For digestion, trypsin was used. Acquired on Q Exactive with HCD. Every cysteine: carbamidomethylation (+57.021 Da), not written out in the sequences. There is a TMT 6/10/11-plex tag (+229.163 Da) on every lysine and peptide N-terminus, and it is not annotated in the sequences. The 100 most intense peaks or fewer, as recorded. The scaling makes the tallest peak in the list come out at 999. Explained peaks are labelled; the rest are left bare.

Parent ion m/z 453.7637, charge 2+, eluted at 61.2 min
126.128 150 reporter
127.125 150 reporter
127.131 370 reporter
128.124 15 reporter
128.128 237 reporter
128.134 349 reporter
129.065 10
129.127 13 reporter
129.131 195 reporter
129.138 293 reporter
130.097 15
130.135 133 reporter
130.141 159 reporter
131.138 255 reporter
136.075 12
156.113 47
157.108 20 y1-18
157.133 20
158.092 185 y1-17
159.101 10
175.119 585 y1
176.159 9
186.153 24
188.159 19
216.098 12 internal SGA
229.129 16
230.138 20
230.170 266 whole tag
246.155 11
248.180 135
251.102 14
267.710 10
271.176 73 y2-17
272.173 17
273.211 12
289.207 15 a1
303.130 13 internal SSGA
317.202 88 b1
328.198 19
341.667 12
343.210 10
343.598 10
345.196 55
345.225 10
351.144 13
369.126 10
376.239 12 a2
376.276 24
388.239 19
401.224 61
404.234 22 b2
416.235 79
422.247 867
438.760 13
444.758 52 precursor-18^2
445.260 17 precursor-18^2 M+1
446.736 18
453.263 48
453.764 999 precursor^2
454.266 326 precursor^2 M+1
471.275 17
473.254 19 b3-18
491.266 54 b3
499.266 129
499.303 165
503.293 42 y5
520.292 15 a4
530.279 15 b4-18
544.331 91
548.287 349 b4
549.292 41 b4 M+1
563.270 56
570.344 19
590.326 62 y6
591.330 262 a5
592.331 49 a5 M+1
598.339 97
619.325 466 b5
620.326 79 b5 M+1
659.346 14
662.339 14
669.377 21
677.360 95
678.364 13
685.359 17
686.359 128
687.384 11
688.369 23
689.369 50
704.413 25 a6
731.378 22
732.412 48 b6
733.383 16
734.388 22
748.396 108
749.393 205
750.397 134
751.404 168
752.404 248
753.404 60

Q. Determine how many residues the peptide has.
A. Its length is 7 residues.

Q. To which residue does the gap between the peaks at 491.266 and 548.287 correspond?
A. Peak-to-peak difference 57.021; matches glycine (G), residue mass 57.021.

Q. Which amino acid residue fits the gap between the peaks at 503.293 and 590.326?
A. The distance between the peaks is 87.033, which fits the residue mass of serine (S), 87.032.

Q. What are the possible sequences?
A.
- SSSGALR: 0.95

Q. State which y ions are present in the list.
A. y1, y5 and y6.